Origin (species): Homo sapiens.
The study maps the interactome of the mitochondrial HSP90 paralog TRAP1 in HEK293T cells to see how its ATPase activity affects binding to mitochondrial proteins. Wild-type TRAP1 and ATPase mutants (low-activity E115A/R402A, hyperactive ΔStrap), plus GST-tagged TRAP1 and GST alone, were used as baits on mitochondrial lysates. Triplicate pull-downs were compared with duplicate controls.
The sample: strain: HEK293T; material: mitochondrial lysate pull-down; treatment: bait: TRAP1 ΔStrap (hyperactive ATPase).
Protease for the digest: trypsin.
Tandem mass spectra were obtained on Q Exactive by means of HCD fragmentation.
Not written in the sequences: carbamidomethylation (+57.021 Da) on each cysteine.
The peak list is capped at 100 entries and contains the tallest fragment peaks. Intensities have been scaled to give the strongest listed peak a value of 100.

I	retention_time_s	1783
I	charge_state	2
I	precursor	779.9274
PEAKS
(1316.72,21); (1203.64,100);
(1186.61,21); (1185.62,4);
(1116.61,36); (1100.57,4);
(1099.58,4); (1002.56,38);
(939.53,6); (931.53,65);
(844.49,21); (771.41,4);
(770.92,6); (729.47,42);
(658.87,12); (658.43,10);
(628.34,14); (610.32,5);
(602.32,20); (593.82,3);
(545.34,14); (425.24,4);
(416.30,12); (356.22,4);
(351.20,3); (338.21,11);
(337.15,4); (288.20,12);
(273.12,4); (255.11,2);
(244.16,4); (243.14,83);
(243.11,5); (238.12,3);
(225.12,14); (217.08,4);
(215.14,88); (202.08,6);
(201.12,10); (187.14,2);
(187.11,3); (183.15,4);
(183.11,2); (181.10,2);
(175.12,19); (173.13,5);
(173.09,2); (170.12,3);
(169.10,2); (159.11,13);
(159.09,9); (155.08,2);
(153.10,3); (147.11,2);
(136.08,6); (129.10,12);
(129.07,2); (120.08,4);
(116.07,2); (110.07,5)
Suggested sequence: ELISNASDALEKLR, probability 99%
Modifications: none | Molecular formula: C66H115N19O24 | Calculated mass: 1557.8362 Da | Precursor error: +2.6 ppm | Protein match: Heat shock protein 75 kDa, mitochondrial (TRAP1, Q12931) | Location: 115-128 | Species: Homo sapiens | Neutral mass: 1557.840 Da | Order not fixed by the main ion series: E1-L2
Matched peaks:
internal IS-CO 173.13
y1 175.12
internal IS-H2O 183.11
internal IS 201.12
internal SN 202.08
a2 215.14
b2-H2O 225.12
b2 243.14
internal SNA-H2O 255.11
internal SNA 273.12
y2 288.20
b3-H2O 338.21
b3 356.22
y3 416.30
b4-H2O 425.24
y4 545.34
y11-NH3²⁺ 593.82
y11²⁺ 602.32
b6-H2O 610.32
y5 658.43
y12²⁺ 658.87
y6 729.47
parent-H2O²⁺ 770.92
parent-NH3²⁺ 771.41
y7 844.49
y8 931.53
y9 1002.56
y10-NH3 1099.58
y10 1116.61
y11-H2O 1185.62
y11-NH3 1186.61
y11 1203.64
y12 1316.72